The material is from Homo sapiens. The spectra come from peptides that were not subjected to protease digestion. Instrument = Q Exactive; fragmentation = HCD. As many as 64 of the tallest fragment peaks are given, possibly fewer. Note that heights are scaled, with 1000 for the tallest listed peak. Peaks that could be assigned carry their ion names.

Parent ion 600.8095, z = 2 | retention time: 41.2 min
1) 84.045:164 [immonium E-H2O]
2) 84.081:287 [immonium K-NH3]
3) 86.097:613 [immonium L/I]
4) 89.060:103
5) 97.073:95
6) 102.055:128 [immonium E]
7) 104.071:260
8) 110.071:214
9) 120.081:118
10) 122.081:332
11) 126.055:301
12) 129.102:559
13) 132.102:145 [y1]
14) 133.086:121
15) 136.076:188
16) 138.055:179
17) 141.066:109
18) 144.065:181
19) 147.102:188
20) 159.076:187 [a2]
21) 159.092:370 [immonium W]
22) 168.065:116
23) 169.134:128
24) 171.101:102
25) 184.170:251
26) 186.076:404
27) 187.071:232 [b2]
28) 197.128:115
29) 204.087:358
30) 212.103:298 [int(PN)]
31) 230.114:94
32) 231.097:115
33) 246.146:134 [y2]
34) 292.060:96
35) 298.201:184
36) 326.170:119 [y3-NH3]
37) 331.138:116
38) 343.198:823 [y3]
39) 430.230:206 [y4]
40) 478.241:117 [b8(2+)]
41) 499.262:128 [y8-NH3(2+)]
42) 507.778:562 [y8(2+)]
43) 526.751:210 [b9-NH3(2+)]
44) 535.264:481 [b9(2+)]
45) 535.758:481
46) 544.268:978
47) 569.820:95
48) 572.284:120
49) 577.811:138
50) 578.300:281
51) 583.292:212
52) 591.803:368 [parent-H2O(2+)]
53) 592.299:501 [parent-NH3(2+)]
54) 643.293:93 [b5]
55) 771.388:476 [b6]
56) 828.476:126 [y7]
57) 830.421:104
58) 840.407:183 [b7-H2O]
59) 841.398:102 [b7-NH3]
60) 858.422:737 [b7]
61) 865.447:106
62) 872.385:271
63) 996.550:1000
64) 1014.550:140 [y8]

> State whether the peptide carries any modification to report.
No reportable modification.

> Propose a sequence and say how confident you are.
GEWNRKSPNL
Est. probability: 0.99

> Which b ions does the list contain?
b2, b5, b6, b7, b8 and b9.

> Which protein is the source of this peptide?
26S proteasome non-ATPase regulatory subunit 8 (PSMD8, P48556), residues 100 to 109.